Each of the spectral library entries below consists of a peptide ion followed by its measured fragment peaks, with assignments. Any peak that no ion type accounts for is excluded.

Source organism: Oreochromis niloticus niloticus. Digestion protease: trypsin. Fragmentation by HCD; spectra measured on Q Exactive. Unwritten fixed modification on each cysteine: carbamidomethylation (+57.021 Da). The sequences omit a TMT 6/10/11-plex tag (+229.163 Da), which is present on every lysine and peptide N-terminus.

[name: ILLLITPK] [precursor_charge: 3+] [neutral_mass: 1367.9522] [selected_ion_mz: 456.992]
(473.328, 9999) <y2>
(230.170, 9418) <cleaved tag>
(376.275, 9120) <y1>
(569.422, 9008) <b3>
(682.506, 7338) <b4>
(343.254, 5541) <b1>
(237.167, 5434) <y2++>
(315.259, 1700) <a1>
(574.376, 1135) <y3>
(187.144, 1128) <internal-IT-CO>
(795.592, 1103) <b5>
(215.139, 568) <internal-IT>
(541.430, 382) <a3>
END
Estimated confidence: very high

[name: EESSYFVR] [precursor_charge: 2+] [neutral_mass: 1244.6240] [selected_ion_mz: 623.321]
(175.119, 9999) <y1>
(230.171, 7947) <cleaved tag>
(120.081, 7941) <Imm-F>
(136.076, 5478) <Imm-Y>
(825.385, 3892) <b5>
(972.452, 3019) <b6>
(662.321, 2850) <b4>
(257.161, 1656) <y2-NH3>
(359.214, 1590) <b1>
(887.424, 1482) <y7>
(758.386, 1465) <y6>
(575.290, 1328) <b3>
(158.093, 1307) <y1-NH3>
(112.087, 1171) <Imm-R-NH3>
(797.392, 1103) <a5>
(331.218, 1094) <a1>
(219.149, 956) <internal-FV-CO>
(488.256, 954) <b2>
(102.056, 911) <Imm-E>
(274.188, 910) <y2>
(614.313, 898) <parent-H2O++>
(644.309, 876) <b4-H2O>
(807.373, 856) <b5-H2O>
(404.230, 736) <y3-NH3>
(944.458, 500) <a6>
(247.145, 317) <internal-FV>
END
Estimated confidence: very high

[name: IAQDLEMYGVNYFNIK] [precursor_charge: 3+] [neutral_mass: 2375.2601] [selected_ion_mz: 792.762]
(136.076, 9999) <Imm-Y>
(899.505, 6796) <b6>
(376.277, 6611) <y1>
(657.378, 4511) <b4>
(230.171, 4023) <cleaved tag>
(1030.545, 3610) <b7>
(603.404, 3576) <y3>
(104.053, 3278) <Imm-M>
(750.473, 2978) <y4>
(770.462, 1842) <b5>
(1027.580, 1841) <y6>
(120.081, 1721) <Imm-F>
(489.361, 1669) <y2>
(1250.634, 1549) <b9>
(250.119, 1454) <internal-NY-CO>
(913.537, 1269) <y5>
(102.056, 1175) <Imm-E>
(343.255, 1151) <b1>
(278.114, 922) <internal-NY>
(542.352, 813) <b3>
(434.205, 789) <internal-YGVN>
(267.117, 770) <internal-MY-CO>
(1193.605, 724) <b8>
(229.119, 695) <internal-DL>
(871.510, 594) <a6>
(414.293, 561) <b2>
(262.120, 557) <internal-FN>
(157.098, 510) <internal-GV>
(315.261, 501) <a1>
(352.134, 469) <internal-MYG>
(221.092, 465) <internal-YG>
(295.113, 458) <internal-MY>
(1012.531, 287) <b7-H2O>
(586.377, 285) <y3-NH3>
(271.140, 256) <internal-GVN>
(1002.546, 249) <a7>
(243.135, 248) <internal-LE>
(425.184, 244) <internal-NYF>
(214.120, 235) <internal-VN>
END
Estimated confidence: very high